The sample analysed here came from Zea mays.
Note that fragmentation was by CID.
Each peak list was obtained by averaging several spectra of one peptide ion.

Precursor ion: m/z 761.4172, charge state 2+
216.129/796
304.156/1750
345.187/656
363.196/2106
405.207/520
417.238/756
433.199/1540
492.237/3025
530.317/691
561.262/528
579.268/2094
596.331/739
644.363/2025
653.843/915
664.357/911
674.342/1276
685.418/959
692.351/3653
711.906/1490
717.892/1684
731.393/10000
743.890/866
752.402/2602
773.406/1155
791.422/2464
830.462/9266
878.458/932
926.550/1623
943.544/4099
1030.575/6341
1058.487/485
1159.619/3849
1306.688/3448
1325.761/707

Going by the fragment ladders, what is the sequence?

The neutral mass calculated from the precursor m/z 761.4172 and charge 2+ is 1520.820 Da.

y ladder from the C-terminus, baseline water + proton = 19.018:
y2 304.156: +285.138 = possibly E + R, or V + W (order not shown)
y3 417.238: +113.082 = L/I
y4 530.317: +113.079 = L/I
y5 644.363: +114.046 = N
y6 731.393: +87.030 = S
y7 830.462: +99.069 = V
y8 943.544: +113.082 = L/I
y9 1030.575: +87.031 = S
y10 1159.619: +129.044 = E
y11 1306.688: +147.069 = F
From the final y ion to the full peptide (MH+): 215.14 = possibly K + S (order not shown)

b fragments, read from the N-terminus, starting with one proton (1.007):
b2 216.129: +215.122 = possibly K + S (order not shown)
b3 363.196: +147.067 = F
b4 492.237: +129.041 = E
b5 579.268: +87.031 = S
b6 692.351: +113.083 = L/I
b7 791.422: +99.071 = V
b8 878.458: +87.036 = S

So far the sequence reads {215.122}FESLVSNLL{285.138}, with masses in place of the unread parts. I and L are not distinguished.

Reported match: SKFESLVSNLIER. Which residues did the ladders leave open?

215.122: SK, 215.127 by calculation
285.138: ER, 285.144 by calculation
The peptide's calculated mass is 1520.820 Da.

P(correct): 0.99
Identified fragments:
m/z 304.156: y2
m/z 417.238: y3
m/z 530.317: y4
m/z 644.363: y5
m/z 731.393: y6
m/z 830.462: y7
m/z 943.544: y8
m/z 1030.575: y9
m/z 1159.619: y10
m/z 1306.688: y11
m/z 653.843: y11^2
m/z 717.892: y12^2
m/z 216.129: b2
m/z 363.196: b3
m/z 492.237: b4
m/z 579.268: b5
m/z 692.351: b6
m/z 791.422: b7
m/z 878.458: b8
m/z 674.342: b12^2
m/z 345.187: b3-18
m/z 561.262: b5-18
m/z 773.406: b7-18
m/z 664.357: a6
m/z 752.402: parent-18^2
m/z 405.207: int(KFE)